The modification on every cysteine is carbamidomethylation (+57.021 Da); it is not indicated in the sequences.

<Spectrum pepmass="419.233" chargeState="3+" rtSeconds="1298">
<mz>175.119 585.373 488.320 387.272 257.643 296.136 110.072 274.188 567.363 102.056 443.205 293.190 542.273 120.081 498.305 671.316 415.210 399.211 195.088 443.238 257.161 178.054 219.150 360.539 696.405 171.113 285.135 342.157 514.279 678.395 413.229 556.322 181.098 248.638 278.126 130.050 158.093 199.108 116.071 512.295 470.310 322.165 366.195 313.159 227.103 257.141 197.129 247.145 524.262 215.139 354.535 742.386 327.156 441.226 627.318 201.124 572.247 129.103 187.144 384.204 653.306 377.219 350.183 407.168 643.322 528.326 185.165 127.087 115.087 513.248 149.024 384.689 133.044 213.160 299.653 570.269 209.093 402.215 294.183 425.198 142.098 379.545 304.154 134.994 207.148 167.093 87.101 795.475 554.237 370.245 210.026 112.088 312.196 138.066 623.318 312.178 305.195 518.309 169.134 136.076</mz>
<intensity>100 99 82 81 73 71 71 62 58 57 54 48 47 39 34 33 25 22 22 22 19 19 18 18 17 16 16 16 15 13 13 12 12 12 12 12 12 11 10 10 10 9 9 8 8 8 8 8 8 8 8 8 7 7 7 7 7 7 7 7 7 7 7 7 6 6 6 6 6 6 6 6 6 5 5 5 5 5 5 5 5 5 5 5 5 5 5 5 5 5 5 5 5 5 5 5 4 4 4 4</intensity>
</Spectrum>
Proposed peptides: {"TGHFVEPTIVR": "confident"}
Mods: none
Formula: C57H90N16O16
Share of listed intensity explained: 73%
Backbone bonds with an ion: 8 of 10
From protein: aldehyde dehydrogenase (NAD(+)) (NITINOP_2690, A0A0S4KWV5)
Protein's organism: Candidatus Nitrospira
Order not shown by the fragments: T1-H3
What each peak is: 175.119 -> y1; 585.373 -> y5; 488.320 -> y4; 387.272 -> y3; 296.136 -> b3; 110.072 -> Imm-H; 274.188 -> y2; 567.363 -> y5-H2O; 102.056 -> Imm-E; 443.205 -> b4; 293.190 -> y5++; 542.273 -> b5; 120.081 -> Imm-F; 671.316 -> b6; 415.210 -> a4; 195.088 -> int GH; 257.161 -> y2-NH3; 219.150 -> int FV-CO; 696.405 -> y6-H2O; 171.113 -> int PT-CO; 285.135 -> int HF; 342.157 -> int GHF; 514.279 -> a5; 413.229 -> prec-H2O+++; 181.098 -> int PT-H2O; 278.126 -> b3-H2O; 158.093 -> y1-NH3; 199.108 -> int PT; 470.310 -> y4-H2O; 227.103 -> int EP; 257.141 -> int HF-CO; 197.129 -> int TI-H2O; 247.145 -> int FV; 524.262 -> b5-H2O; 215.139 -> int TI; 327.156 -> b6-H2O++; 441.226 -> int GHFV; 187.144 -> int TI-CO; 384.204 -> int HFV; 653.306 -> b6-H2O; 643.322 -> a6; 185.165 -> int IV-CO; 513.248 -> int HFVE; 384.689 -> b7++; 213.160 -> int IV; 209.093 -> int EP-H2O; 425.198 -> b4-H2O; 167.093 -> int GH-CO; 795.475 -> y7-H2O; 370.245 -> y3-NH3; 112.088 -> Imm-R-NH3

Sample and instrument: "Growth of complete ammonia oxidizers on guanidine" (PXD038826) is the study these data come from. The sample analysed here came from Candidatus Nitrospira inopinata. Digestion protease: trypsin. Which instrument and fragmentation? Q Exactive HF and HCD.